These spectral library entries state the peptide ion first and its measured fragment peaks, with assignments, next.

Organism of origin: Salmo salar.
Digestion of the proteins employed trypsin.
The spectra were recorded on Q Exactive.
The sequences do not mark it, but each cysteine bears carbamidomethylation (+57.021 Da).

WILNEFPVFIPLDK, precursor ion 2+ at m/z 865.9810
159.092 [20] [immonium W]
173.128 [39]
213.087 [20]
228.134 [18] [int. LN]
255.149 [27]
262.139 [20] [y2]
272.176 [73] [a2]
300.170 [25] [b2]
314.133 [25]
344.197 [29] [int. FPV]
357.173 [10] [int. LNE]
391.161 [6] [int. NEF]
399.227 [6]
450.220 [14]
454.267 [4] [y4-H2O]
457.281 [4] [int. PVFI]
472.277 [100] [y4]
496.250 [4]
510.273 [4] [b4-NH3]
561.256 [4]
579.254 [4]
585.365 [5] [y5]
639.319 [4] [b5-NH3]
692.346 [15]
732.424 [12] [y6]
803.408 [4] [b6]
805.430 [5]
830.423 [3]
848.436 [3]
916.493 [4]
928.561 [26] [y8]
943.495 [6]
953.507 [4]
961.510 [4]
970.014 [5]
1054.569 [4]
1075.608 [5] [y9]
1133.506 [4]
1179.668 [4]
1318.699 [4] [y11]
1431.781 [5] [y12]
Certainty: 99%

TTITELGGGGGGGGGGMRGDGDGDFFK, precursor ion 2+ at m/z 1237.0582
175.107 [13] [a2]
185.092 [21] [b2-H2O]
197.128 [15] [int. TI-H2O]
203.103 [30] [b2]
215.139 [22] [int. TI]
231.098 [18] [int. TE]
294.181 [38] [y2]
298.176 [51] [b3-H2O]
316.186 [17] [b3]
326.171 [15] [int. ITE-H2O]
344.181 [23] [int. ITE]
397.170 [25]
415.181 [8]
417.234 [17] [b4]
441.249 [51] [y3]
484.238 [8]
492.243 [19]
510.257 [49]
528.269 [38] [b5-H2O]
546.277 [7] [b5]
613.297 [73] [y5]
623.333 [8]
641.344 [6] [b6-H2O]
785.345 [59] [y7]
879.367 [13] [y20²⁺]
907.879 [24] [y21²⁺]
918.334 [6]
957.393 [6] [y9]
964.916 [32]
1029.446 [15]
1030.412 [23]
1071.446 [5]
1079.461 [29] [y24²⁺]
1136.500 [14]
1143.494 [15]
1202.466 [26]
1215.023 [6]
1215.538 [16]
1228.546 [37] [precursor-NH3²⁺]
1261.466 [5]
1284.506 [6]
1315.547 [14]
1373.573 [6]
1374.533 [29]
1415.604 [5] [y14]
1473.617 [7]
1487.590 [24]
1516.727 [7] [b18]
1521.630 [6]
1529.667 [5]
1545.663 [6]
1643.702 [16] [y18]
1687.645 [7]
1688.768 [54] [b20]
1700.725 [14] [y19]
1701.705 [18]
1757.732 [23] [y20]
1796.726 [19] [y21-H2O]
1814.751 [100] [y21]
1860.798 [43] [b22]
1927.843 [26] [y22]
2032.877 [30] [b24]
2057.877 [6]
2157.917 [16] [y24]
Certainty: 99%